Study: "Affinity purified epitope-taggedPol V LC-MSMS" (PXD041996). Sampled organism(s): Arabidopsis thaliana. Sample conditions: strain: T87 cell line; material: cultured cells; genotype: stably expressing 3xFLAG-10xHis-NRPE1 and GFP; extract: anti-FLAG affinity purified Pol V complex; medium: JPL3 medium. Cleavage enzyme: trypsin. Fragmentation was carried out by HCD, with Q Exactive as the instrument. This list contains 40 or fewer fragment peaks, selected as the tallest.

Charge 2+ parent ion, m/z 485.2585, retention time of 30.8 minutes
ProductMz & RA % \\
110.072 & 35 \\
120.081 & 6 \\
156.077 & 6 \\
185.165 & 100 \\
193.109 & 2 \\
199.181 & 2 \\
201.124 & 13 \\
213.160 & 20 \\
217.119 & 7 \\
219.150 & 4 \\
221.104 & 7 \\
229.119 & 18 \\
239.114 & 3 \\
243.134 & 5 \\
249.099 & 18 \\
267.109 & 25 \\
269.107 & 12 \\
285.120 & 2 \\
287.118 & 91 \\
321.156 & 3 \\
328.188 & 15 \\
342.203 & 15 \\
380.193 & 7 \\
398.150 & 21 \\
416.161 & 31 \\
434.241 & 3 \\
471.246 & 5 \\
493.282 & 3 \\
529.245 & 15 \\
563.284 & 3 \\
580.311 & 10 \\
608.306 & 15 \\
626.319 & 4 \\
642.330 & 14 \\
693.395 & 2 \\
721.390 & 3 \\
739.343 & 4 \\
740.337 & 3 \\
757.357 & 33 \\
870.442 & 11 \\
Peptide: VLDLIEHM (very strong)
PTMs: none | Molecular formula: C43H72N10O13S | Monoisotopic mass: 968.5001 Da | Intensity explained: 86% | Backbone bonds with an ion: 6 of 7 | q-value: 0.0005 | Precursor neutral mass: 968.502 Da | Order taken from the database: H7-M8
Matched peaks:
110.072	imm H
185.165	a2
201.124	internal LD-28
213.160	b2
229.119	internal LD
239.114	internal EH-28
243.134	internal IE
249.099	internal EH-18
267.109	internal EH
269.107	y2-18
287.118	y2
328.188	b3
342.203	internal LDL
380.193	internal IEH
398.150	y3-18
416.161	y3
471.246	internal DLIE
493.282	internal LIEH
529.245	y4
642.330	y5
739.343	y6-18
757.357	y6
870.442	y7